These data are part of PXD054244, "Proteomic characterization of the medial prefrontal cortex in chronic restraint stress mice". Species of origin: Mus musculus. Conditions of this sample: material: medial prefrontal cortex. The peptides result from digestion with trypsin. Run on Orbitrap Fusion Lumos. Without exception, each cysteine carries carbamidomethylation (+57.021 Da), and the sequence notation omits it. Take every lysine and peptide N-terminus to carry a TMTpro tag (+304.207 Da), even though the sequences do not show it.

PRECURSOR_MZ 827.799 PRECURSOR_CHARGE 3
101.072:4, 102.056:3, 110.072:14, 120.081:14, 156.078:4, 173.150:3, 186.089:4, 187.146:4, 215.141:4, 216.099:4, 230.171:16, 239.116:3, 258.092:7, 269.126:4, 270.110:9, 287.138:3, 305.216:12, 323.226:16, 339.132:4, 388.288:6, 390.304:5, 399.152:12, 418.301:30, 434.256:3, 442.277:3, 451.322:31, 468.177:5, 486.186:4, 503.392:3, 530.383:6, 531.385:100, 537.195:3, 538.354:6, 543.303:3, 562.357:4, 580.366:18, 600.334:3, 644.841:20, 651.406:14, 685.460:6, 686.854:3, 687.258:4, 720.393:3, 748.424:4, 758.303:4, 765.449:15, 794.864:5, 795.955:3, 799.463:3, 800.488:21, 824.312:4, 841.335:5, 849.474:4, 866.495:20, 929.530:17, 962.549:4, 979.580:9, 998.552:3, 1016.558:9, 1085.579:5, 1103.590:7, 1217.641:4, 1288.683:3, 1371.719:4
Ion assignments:
451.322 y1 +K
580.366 y2 +E
651.406 y3 +A
765.449 y4 +N
866.495 y5 +T
979.580 y6 +L
418.301 b1 +I
531.385 b2 +I
685.460 b4 +PG
800.488 b5 +D
929.530 b6 +E
1016.558 b7 +S
1103.590 b8 +S
1217.641 b9 +N
1288.683 b10 +A
562.357 y2-18
748.424 y4-17
849.474 y5-17
962.549 y6-17
998.552 b7-18
1085.579 b8-18
1371.719 b11-18
390.304 a1
503.392 a2
186.089 NA internal
187.146 TL-28 internal
215.141 TL internal
216.099 TN internal
269.126 NAT-18 internal
270.110 PGD internal
287.138 NAT internal
399.152 PGDE internal
486.186 PGDES internal
102.056 imm. E
305.216 tag ion
Shortlist:
* IIPGDESSNATLLTNAEK (99%)
Molecular formula: C95[13C]14H183N23[15N]4O37
Explained intensity: 69%
Backbone bonds with an ion: 15 of 17
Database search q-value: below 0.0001
Protein match: Membrane-associated guanylate kinase, WW and PDZ domain-containing protein 1 (Magi1, Q6RHR9)
Organism: Mus musculus